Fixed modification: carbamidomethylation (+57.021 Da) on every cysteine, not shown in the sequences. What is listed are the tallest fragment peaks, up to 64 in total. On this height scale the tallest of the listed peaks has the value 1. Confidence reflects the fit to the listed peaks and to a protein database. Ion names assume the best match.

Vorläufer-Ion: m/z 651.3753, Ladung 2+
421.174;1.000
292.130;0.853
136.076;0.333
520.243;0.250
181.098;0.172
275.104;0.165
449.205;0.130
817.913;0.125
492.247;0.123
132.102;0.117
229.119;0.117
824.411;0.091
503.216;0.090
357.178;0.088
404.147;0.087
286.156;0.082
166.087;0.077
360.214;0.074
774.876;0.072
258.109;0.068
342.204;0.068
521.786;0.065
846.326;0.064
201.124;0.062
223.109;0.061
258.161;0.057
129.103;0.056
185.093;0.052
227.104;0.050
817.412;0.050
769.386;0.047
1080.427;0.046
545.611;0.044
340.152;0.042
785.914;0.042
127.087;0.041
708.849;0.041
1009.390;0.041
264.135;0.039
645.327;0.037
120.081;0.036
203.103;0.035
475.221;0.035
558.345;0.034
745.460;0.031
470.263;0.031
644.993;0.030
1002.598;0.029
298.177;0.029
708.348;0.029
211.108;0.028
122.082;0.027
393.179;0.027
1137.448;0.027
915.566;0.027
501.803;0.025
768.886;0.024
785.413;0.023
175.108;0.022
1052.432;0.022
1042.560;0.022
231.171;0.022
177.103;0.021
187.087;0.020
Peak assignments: 132.102 y1 +L, 745.460 y6, 915.566 y8 +GI, 1002.598 y9 +S, 501.803 y9++, 558.345 y10++ +L, 1042.560 b10, 521.786 b10++
Proposed sequence: ADLSGITKQQKL, 0.90
Modifications: none | Matched intensity: 6% | Backbone bonds with an ion: 6 of 11 | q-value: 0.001 | From protein: Kallistatin (SERPINA4, P29622) | Position in protein: 346-357 | Protein's organism: Homo sapiens | Neutral mass: 1300.736 Da | Residues the ladder does not order: A1-D2, G5-I6, T7-Q10

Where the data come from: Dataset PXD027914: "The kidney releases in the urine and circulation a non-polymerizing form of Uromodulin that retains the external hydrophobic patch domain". The sample was taken from Homo sapiens. Experimental condition: method: Orbitrap Fusion Lumos, chymotrypsin digest, EThcD. The digestion used chymotrypsin. The spectra were recorded with HCD fragmentation.